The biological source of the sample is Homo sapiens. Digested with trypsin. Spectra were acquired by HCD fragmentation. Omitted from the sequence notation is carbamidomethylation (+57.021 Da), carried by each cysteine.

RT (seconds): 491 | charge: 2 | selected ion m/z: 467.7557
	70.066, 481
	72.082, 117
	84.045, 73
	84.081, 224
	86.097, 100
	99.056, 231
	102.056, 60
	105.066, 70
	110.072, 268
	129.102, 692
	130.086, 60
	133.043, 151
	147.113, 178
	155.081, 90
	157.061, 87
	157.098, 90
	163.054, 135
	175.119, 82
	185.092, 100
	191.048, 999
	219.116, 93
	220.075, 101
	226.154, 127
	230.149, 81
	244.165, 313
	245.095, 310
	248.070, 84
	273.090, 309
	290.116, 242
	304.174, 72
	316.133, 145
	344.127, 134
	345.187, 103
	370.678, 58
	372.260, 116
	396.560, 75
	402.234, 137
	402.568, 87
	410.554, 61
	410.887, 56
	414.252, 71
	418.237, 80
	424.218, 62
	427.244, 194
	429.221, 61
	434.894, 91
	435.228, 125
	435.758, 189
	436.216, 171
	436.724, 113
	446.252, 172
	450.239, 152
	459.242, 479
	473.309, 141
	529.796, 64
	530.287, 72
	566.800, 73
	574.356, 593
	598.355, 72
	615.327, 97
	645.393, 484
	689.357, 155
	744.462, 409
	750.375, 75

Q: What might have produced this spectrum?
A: (+43.01)-M(+15.99)VATTKPK
Match confidence: confident

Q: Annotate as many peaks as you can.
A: 70.066 Imm-P, 72.082 Imm-V, 84.081 Imm-K-NH3, 129.102 y1-H2O, 130.086 y1-NH3, 147.113 y1, 163.054 a1, 191.048 b1, 226.154 y2-H2O, 230.149 int. TK, 244.165 y2, 290.116 b2, 372.260 y3, 402.234 int. ATTK, 435.758 parent-CH4SO^2+, 459.242 parent-NH3^2+, 473.309 y4, 574.356 y5, 645.393 y6, 744.462 y7

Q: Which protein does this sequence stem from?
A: Nucleolar and coiled-body phosphoprotein 1 (NOLC1, Q14978), residues 441 to 448.